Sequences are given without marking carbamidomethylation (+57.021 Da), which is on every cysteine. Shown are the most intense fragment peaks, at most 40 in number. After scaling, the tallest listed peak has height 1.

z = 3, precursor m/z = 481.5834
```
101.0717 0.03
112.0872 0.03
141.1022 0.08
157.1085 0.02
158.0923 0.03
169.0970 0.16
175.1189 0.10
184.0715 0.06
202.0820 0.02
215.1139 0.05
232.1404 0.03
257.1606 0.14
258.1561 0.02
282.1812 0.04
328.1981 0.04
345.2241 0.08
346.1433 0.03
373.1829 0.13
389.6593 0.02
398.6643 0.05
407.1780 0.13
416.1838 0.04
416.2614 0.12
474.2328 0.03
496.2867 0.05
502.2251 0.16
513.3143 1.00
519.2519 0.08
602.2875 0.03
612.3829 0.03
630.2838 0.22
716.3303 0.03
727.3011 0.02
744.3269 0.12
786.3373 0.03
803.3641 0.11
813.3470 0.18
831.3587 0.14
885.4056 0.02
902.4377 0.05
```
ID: RTDEQNSVPALGR, probability 0.99
PTMs: none
Formula: C58H99N21O22
Calculated monoisotopic mass: 1441.7274 Da
Intensity explained: 92%
Backbone bonds with an ion: 11 of 12
Observed mass: 1441.728 Da
Fragment matches:
ion	m/z
Imm-Q	101.0717
Imm-R-NH3	112.0872
internal PA-CO	141.1022
y1-H2O	157.1085
y1-NH3	158.0923
internal PA	169.0970
y1	175.1189
internal NS-H2O	184.0715
internal NS	202.0820
y2-NH3	215.1139
y2	232.1404
y5^2	257.1606
b2	258.1561
internal PAL	282.1812
y3-NH3	328.1981
y3	345.2241
b3	373.1829
b7-H2O^2	407.1780
b7^2	416.1838
y4	416.2614
a4	474.2328
y5-NH3	496.2867
b4	502.2251
y5	513.3143
a5	602.2875
y6	612.3829
b5	630.2838
a6	716.3303
b6-NH3	727.3011
b6	744.3269
a7	803.3641
b7-H2O	813.3470
b7	831.3587

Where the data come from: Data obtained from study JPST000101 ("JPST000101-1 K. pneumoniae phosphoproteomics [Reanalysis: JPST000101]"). Sample origin: Klebsiella pneumoniae. Bacterial proteins digested, phosphopeptides enriched, analysed by LC-MS/MS on a TripleTOF 5600. Recorded for this sample: extract: phosphopeptide enrichment. Proteins were proteolysed with trypsin. Measurements were performed with TripleTOF 5600 as the instrument.